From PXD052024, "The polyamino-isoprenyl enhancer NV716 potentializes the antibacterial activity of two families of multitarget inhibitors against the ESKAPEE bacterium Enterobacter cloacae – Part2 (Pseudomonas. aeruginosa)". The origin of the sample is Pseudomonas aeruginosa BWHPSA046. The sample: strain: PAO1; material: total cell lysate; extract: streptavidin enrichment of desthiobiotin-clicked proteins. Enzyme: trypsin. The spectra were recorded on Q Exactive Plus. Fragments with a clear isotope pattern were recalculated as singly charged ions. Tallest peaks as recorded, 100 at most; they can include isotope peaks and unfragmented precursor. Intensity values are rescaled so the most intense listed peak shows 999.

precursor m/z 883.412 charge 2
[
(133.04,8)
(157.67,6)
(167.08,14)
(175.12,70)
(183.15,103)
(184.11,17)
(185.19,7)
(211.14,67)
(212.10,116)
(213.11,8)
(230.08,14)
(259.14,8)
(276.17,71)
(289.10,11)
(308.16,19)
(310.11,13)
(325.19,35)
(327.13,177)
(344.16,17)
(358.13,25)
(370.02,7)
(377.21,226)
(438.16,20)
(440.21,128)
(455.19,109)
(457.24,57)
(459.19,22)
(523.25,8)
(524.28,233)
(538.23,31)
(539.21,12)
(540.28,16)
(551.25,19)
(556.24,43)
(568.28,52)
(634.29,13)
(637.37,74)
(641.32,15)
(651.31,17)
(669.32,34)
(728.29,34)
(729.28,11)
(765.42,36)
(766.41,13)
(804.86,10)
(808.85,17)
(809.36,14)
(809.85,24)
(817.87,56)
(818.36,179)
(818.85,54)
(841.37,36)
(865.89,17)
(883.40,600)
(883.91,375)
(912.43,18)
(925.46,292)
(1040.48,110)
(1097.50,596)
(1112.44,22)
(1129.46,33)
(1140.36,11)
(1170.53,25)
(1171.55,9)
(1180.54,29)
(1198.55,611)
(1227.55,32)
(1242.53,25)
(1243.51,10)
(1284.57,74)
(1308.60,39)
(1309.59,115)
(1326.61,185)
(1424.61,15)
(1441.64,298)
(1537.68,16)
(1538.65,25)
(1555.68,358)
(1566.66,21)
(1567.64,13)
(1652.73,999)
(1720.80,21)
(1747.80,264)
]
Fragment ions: y1 at 175.12 | y2 at 276.17 | y3 at 377.21 | y4 at 524.28 | y6 at 765.42 | y7 at 925.46 | y8 at 1040.48 | y9 at 1097.50 | y10 at 1198.55 | y11 at 1326.61 | y12 at 1441.64 | y13 at 1555.68 | y14 at 1652.73 | b2 at 211.14 | b3 at 325.19 | b4 at 440.21 | b5 at 568.28 | b6 at 669.32 | b8 at 841.37 | b10 at 1129.46 | b11 at 1242.53 | y2-NH3 at 259.14 | y10-H2O at 1180.54 | y11-H2O at 1308.60 | y11-NH3 at 1309.59 | y12-NH3 at 1424.61 | y13-H2O at 1537.68 | y13-NH3 at 1538.65 | y14-H2O++ at 817.87 | y14-NH3++ at 818.36 | b3-NH3 at 308.16 | b5-NH3 at 551.25 | b6-H2O at 651.31 | a2 at 183.15 | a5 at 540.28 | a6 at 641.32 | internal PN-CO at 184.11 | internal PN at 212.10 | internal ND at 230.08 | internal C[+57.0215]Q at 289.10 | internal PND at 327.13 | internal NDQ at 358.13 | internal PNDQ at 455.19 | internal NDQT at 459.19 | internal PNDQT at 556.24 | immonium C(cam) at 133.04 | internal PN isotope at 213.11
Proposed peptide: LPNDQTGDC[+57.0215]QLFTTR [0.99]
PTMs: carbamidomethylation on C9; Elemental formula: C73H116N22O27S; Calculated mass: 1764.8101 Da; Backbone bonds with an ion: 14 of 14; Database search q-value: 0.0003; From protein: D-amino acid dehydrogenase 1 (dadA1, Q9HTQ0); Protein positions: 192-206; Species: Pseudomonas aeruginosa; Neutral mass: 1764.809 Da